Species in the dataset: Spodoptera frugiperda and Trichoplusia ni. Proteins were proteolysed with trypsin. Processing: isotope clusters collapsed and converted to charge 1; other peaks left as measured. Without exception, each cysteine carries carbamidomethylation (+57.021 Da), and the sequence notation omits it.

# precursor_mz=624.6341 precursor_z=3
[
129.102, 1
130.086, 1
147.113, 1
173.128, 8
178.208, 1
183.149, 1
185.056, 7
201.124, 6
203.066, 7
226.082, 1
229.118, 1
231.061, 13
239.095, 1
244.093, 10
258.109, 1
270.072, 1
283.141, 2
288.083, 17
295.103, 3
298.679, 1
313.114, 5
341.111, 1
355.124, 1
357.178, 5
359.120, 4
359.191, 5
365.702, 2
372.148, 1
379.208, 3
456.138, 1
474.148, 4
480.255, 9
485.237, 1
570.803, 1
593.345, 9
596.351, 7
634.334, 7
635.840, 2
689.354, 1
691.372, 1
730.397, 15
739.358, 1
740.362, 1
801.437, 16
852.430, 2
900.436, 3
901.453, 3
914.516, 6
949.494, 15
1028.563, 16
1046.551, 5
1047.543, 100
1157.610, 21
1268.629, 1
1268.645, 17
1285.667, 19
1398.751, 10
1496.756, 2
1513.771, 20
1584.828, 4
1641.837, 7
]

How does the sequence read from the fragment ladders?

Neutral precursor mass: 1870.880 Da, from m/z 624.6341 at charge 3+.

y-ion ladder, read starting at the C-terminus, from H2O plus a proton (19.018):
y? 379.208: +360.190 = a stretch that the mass alone does not identify
y? 480.255: +101.047 = T
y? 593.345: +113.090 = L/I
y? 730.397: +137.052 = H
y? 801.437: +71.040 = A
y? 914.516: +113.079 = L/I
y? 1028.563: +114.047 = N
y? 1157.610: +129.047 = E
y? 1285.667: +128.057 = Q
y? 1398.751: +113.084 = L/I
y? 1513.771: +115.020 = D
y? 1584.828: +71.057 = A
y? 1641.837: +57.009 = G
Going from the last y ion to the whole peptide (MH+): 230.05 = a mass that would fit D + D

The b ions, taken from the N-terminus, build up from a proton (1.007):
b2 231.061: +230.054 = a mass that would fit D + D
b3 288.083: +57.022 = G
b4 359.120: +71.037 = A
b5 474.148: +115.028 = D

These singly charged ions give only part of the sequence: <gap 230.054>GADLQENLAHLT<gap 360.190>. L stands for leucine or isoleucine, which have the same mass.

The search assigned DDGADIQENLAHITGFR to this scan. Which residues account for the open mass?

Gap 230.054 -> DD (230.054)
Gap 360.190 -> GFR (360.191)
Total: 1870.881 Da calculated, 1870.880 Da from the precursor.

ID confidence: secure, 99%
Assignments: 379.21 is y3 +GFR, 480.26 is y4 +T, 593.35 is y5 +I, 730.40 is y6 +H, 365.70 is y6^2, 801.44 is y7 +A, 914.52 is y8 +L, 1028.56 is y9 +N, 1157.61 is y10 +E, 1285.67 is y11 +Q, 1398.75 is y12 +I, 1513.77 is y13 +D, 1584.83 is y14 +A, 1641.84 is y15 +G, 231.06 is b2 +DD, 288.08 is b3 +G, 359.12 is b4 +A, 474.15 is b5 +D, 1268.65 is y11-NH3, 634.33 is y11-H2O^2, 691.37 is y12-NH3^2, 1496.76 is y13-NH3, 270.07 is b3-H2O, 341.11 is b4-H2O, 456.14 is b5-H2O, 203.07 is a2, 201.12 is int(DI-CO), 226.08 is int(EN-H2O), 229.12 is int(DI), 244.09 is int(EN), 258.11 is int(QE), 357.18 is int(DIQ), 485.24 is int(IQEN)